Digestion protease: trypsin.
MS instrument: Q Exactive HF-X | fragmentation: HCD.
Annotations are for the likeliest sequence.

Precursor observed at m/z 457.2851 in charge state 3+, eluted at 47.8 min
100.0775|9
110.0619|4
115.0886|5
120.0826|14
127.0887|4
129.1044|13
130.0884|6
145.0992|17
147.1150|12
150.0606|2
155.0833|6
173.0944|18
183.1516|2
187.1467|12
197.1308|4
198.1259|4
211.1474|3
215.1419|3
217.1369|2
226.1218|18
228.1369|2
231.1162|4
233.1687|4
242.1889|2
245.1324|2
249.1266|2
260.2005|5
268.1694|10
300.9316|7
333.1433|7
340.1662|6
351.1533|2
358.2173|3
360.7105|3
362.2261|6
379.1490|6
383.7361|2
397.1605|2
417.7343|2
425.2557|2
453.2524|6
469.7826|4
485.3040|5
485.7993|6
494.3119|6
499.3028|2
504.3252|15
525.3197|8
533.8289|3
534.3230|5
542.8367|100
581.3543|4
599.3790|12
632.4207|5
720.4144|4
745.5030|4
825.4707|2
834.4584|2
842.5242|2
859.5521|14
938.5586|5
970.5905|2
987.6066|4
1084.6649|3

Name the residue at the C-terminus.
K = lysine.

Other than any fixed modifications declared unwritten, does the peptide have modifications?
None.

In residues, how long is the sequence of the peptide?
Residues: 12.

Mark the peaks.
y1+ +K at 147.1150 | y2+ +L at 260.2005 | y4+ +PF at 504.3252 | y5+ +K at 632.4207 | y6+ +L at 745.5030 | y7+ +N at 859.5521 | y8+ +Q at 987.6066 | y8++ at 494.3119 | y9+ +P at 1084.6649 | y9++ at 542.8367 | y9+++ at 362.2261 | y10++ +I at 599.3790 | b2+ +AT at 173.0944 | y1-H2O+ at 129.1044 | y1-NH3+ at 130.0884 | y2-H2O+ at 242.1889 | y7-NH3+ at 842.5242 | y8-NH3+ at 970.5905 | y8-NH3++ at 485.7993 | y9-NH3++ at 534.3230 | b2-H2O+ at 155.0833 | b3-H2O+ at 268.1694 | b7-H2O+ at 720.4144 | b8-NH3++ at 425.2557 | a2+ at 145.0992 | int IP-CO at 183.1516 | int TI-CO at 187.1467 | int TI-H2O at 197.1308 | int PQ-CO at 198.1259 | int IP at 211.1474 | int TI at 215.1419 | int PF-CO at 217.1369 | int PQ at 226.1218 | int NL at 228.1369 | int PF at 245.1324 | int PQN at 340.1662 | int PFL at 358.2173 | int IPQN at 453.2524 | immonium F at 120.0826

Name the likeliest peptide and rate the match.
ATIPQNLKPFLK
P(correct): 0.99
Also possible: none found